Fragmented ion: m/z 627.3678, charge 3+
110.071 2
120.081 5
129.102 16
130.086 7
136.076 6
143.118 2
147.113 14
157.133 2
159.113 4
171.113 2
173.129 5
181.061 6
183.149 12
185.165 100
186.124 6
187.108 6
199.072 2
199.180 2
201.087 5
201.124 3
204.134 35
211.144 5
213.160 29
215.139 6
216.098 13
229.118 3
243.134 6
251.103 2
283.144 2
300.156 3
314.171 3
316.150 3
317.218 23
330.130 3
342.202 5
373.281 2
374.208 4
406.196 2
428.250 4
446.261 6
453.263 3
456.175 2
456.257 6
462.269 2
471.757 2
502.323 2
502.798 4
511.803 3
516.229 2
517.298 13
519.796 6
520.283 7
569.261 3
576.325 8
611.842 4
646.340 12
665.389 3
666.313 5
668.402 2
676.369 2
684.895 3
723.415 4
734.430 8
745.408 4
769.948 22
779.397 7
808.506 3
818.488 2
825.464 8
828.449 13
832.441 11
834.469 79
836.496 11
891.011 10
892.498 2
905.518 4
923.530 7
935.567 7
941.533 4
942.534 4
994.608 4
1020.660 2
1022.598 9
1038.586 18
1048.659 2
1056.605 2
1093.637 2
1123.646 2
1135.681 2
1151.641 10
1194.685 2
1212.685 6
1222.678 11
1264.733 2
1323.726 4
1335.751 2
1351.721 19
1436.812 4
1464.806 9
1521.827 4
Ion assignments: 147.113 is y1 +K; 204.134 is y2 +G; 317.218 is y3 +L; 159.113 is y3++; 446.261 is y4 +E; 517.298 is y5 +A; 646.340 is y6 +E; 745.408 is y7 +V; 832.441 is y8 +S; 1212.685 is y12; 684.895 is y13++ +R; 734.430 is y14++ +V; 769.948 is y15++ +A; 834.469 is y16++ +E; 891.011 is y17++ +I; 213.160 is b2 +VI; 342.202 is b3 +E; 668.402 is b6 +AVR; 935.567 is b9 +PLG; 1048.659 is b10 +I; 1135.681 is b11 +S; 129.102 is y1-H2O; 130.086 is y1-NH3; 186.124 is y2-H2O; 187.108 is y2-NH3; 428.250 is y4-H2O; 825.464 is y16-H2O++; 185.165 is a2; 1020.660 is a10; 143.118 is internal-AV-CO; 171.113 is internal-AV; 173.129 is internal-IS-CO; 183.149 is internal-PL-CO; 201.087 is internal-EA; 201.124 is internal-IS; 211.144 is internal-PL; 215.139 is internal-IE-CO; 229.118 is internal-VE; 243.134 is internal-IE; 300.156 is internal-EAV; 314.171 is internal-IEA; 316.150 is internal-SVE; 330.130 is internal-EAE; 456.257 is internal-EAVR
Proposed peptide: VIEAVRPLGISVEAELGK 0.99
PTMs: none
Chemical formula: C84H146N22O26
Theoretical neutral mass: 1879.0779 Da
Error: +2.0 ppm
Matched intensity: 66%
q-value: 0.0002
Neutral mass: 1879.082 Da
Residues whose order the peaks leave open: P7-G9

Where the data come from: The digest was prepared with trypsin. Spectra were acquired by HCD fragmentation; the instrument was Orbitrap Exploris 480.